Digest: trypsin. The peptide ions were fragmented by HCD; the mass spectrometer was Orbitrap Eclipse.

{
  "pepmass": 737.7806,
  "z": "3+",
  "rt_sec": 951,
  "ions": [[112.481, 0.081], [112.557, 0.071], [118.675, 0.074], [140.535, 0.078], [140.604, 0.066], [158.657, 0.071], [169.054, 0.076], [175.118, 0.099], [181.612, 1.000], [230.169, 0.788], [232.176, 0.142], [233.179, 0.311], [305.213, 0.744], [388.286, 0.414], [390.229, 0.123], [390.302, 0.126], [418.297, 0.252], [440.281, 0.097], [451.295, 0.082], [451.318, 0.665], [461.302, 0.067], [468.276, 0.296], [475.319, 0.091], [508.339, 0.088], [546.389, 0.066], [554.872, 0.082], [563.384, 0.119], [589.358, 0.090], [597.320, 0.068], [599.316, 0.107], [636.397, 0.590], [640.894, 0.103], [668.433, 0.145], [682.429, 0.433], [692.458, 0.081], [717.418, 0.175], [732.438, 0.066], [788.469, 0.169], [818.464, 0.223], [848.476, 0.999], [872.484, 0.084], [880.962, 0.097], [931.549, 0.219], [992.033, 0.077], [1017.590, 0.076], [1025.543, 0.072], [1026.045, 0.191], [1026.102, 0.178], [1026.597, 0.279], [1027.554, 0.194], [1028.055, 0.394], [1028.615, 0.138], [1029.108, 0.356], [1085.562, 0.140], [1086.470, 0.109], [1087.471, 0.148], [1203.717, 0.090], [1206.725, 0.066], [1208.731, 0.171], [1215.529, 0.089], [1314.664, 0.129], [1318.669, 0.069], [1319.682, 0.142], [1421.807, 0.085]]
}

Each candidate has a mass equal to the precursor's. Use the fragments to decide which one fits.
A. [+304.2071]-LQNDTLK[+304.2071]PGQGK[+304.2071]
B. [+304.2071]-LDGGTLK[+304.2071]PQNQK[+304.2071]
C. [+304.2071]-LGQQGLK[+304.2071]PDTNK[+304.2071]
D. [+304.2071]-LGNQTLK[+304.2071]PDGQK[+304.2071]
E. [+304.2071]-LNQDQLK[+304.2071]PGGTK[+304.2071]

Answer: D
b and y ions matched to peaks: 6 for A, 2 for B, 4 for C, 12 for D and 2 for E.

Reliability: confident
Interpreted peaks: 451.32 y1, 636.40 y3, 848.48 y5, 640.89 y6++, 418.30 b1, 475.32 b2, 589.36 b3, 717.42 b4, 818.46 b5, 931.55 b6, 682.43 b7++, 788.47 b9++, 390.30 a1, 305.21 whole tag